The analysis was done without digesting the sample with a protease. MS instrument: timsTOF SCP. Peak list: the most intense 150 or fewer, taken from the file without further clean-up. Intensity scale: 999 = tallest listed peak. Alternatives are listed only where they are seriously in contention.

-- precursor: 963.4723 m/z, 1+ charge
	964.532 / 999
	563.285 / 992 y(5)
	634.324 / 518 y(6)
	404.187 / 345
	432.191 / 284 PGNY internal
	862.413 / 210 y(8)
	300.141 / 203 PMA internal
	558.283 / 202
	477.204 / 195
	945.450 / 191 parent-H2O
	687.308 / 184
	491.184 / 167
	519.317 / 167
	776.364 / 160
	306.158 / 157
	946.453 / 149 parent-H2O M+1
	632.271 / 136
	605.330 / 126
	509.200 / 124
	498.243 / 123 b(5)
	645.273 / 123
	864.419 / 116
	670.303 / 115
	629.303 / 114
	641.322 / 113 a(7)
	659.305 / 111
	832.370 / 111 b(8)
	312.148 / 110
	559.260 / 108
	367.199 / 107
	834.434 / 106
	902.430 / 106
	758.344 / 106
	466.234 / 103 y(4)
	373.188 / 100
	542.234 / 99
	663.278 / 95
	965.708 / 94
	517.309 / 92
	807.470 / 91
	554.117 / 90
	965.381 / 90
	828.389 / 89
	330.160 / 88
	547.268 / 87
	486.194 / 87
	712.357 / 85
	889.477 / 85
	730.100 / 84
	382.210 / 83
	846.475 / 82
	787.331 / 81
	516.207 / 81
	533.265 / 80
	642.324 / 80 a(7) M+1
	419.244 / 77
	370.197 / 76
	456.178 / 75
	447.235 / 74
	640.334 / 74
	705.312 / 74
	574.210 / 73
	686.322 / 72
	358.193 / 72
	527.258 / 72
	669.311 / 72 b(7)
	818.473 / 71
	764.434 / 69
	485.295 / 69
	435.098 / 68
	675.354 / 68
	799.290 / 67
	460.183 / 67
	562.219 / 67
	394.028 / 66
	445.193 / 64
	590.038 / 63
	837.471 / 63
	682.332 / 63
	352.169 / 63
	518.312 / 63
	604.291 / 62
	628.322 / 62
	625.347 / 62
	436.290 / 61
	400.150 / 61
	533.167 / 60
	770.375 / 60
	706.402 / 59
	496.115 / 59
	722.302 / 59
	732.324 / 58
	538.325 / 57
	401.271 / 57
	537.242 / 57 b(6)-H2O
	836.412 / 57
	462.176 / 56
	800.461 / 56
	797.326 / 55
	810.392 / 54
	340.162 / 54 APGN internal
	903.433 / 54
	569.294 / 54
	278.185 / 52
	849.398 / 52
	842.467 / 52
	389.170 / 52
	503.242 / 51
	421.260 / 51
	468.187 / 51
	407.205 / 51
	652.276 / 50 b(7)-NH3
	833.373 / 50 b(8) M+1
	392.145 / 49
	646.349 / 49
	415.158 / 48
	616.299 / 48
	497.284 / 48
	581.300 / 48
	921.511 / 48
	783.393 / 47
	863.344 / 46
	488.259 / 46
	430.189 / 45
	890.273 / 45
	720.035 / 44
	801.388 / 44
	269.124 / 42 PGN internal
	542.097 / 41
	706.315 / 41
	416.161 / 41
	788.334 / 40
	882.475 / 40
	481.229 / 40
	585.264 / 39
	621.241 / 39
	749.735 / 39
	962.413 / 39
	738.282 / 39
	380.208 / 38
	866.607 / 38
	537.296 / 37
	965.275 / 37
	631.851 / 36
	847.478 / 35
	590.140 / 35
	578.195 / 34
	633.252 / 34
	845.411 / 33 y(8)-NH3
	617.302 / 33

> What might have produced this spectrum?
TPMAPGNYL
ID confidence: very high
Other contenders: none in contention

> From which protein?
Filamin-B (FLNB, O75369), residues 2443 to 2451 (not unique: other genes encoding it, 1).

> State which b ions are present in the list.
b5, b7 and b8.